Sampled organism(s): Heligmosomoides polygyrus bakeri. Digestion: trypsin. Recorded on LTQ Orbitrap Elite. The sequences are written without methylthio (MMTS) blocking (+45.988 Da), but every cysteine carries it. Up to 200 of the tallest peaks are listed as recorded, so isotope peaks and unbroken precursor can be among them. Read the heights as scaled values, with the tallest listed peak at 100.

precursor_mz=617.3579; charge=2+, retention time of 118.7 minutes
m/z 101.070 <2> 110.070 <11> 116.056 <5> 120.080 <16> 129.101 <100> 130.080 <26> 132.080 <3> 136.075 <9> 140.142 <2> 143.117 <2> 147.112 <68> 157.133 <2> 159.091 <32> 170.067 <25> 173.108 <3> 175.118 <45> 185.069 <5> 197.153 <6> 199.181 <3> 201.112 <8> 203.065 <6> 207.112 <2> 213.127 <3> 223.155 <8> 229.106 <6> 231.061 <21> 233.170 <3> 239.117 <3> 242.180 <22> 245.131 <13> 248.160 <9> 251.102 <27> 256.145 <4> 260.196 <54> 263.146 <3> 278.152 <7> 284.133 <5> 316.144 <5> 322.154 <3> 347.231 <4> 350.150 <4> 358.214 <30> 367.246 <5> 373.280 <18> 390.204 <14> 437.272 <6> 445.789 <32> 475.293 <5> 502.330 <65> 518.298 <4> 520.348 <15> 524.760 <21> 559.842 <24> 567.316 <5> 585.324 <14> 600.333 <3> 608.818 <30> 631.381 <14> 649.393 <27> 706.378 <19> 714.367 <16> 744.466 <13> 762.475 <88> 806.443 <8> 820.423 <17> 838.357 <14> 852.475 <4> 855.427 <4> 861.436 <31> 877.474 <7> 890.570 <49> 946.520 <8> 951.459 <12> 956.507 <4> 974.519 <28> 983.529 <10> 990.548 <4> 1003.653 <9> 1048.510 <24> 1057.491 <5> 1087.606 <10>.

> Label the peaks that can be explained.
120.080 is immonium F; 129.101 is y1-18; 147.112 is y1; 203.065 is a2; 231.061 is b2; 260.196 is y2; 373.280 is y3; 390.204 is int(LEF); 437.272 is y7-17^2+; 445.789 is y7^2+; 502.330 is y8^2+; 518.298 is int(KLEF); 520.348 is y4; 559.842 is y9^2+; 567.316 is b5-18; 585.324 is b5; 631.381 is y5-18; 649.393 is y5; 714.367 is b6; 744.466 is y6-18; 762.475 is y6; 861.436 is b7; 890.570 is y7; 946.520 is a8; 956.507 is b8-18; 974.519 is b8; 1003.653 is y8; 1087.606 is b9

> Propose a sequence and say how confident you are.
DDLKLEFLLK
Confidence: 0.99

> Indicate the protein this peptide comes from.
SCP domain-containing protein (HPBE_LOCUS21667, A0A183GGP9), residues 44 to 53; the same sequence is also encoded elsewhere (other genes: 1).

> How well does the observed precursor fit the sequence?
That is an error of -0.3 ppm, since the calculated m/z is 617.3581.

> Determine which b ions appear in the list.
b2, b5, b6, b7, b8 and b9.

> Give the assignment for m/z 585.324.
The ion at m/z 585.324 is b5, corresponding to the first 5 residues (DDLKL), charge 1+.